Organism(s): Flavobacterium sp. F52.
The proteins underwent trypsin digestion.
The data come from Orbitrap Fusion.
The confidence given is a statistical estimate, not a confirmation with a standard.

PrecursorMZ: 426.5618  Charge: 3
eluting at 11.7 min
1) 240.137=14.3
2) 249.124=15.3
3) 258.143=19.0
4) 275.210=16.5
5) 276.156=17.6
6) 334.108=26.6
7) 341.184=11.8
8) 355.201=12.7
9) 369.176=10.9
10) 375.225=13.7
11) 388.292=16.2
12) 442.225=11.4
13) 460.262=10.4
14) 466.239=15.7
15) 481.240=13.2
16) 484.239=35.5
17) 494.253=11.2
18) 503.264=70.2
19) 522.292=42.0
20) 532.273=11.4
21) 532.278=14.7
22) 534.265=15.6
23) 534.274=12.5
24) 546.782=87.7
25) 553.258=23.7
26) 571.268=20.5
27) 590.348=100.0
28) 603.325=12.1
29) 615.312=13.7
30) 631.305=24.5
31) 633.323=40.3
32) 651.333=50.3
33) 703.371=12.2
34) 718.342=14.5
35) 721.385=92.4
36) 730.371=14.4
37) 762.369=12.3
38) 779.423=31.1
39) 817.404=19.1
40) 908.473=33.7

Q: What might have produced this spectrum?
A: GKSPEKEFVEK
Match probability: 99%

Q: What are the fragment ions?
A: y9²⁺ 546.782; y8²⁺ 503.264; y5 651.333; y4 522.292; y5-H2O 633.323; internal PEKE 484.239; y7 908.473; y6 779.423; internal PEKEF 631.305; y2-H2O 258.143; y2 276.156; y3 375.225; b5-H2O 481.240; y8-H2O²⁺ 494.253

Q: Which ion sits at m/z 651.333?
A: What appears at m/z 651.333 is y5, namely the last 5 residues (EFVEK), charge 1+.

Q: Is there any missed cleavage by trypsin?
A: Uncut after K2 and K6; total 2.